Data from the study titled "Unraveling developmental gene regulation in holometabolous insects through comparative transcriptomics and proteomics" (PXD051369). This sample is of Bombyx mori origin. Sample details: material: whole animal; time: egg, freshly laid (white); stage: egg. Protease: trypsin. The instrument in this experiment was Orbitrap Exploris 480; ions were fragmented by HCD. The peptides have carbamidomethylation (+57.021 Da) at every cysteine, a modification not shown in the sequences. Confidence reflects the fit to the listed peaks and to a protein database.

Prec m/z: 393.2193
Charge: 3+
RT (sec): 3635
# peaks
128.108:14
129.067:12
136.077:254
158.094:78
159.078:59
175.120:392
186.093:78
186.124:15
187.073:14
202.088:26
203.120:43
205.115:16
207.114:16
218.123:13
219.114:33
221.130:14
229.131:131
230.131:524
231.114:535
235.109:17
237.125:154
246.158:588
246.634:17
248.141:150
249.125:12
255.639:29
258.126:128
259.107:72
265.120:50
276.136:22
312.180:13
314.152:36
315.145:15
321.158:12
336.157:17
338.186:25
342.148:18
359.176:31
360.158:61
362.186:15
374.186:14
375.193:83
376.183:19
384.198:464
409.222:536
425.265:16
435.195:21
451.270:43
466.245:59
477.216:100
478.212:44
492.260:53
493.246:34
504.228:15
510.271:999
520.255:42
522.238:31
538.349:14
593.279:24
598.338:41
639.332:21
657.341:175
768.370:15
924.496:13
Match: VGPDGDVLLHR (probable)
PTMs: none; Intensity explained: 8%; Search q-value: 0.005
Fragment assignments: y1 175.120, y1-17 158.094, y3 425.265, y4 538.349, y8 924.496, y2 312.180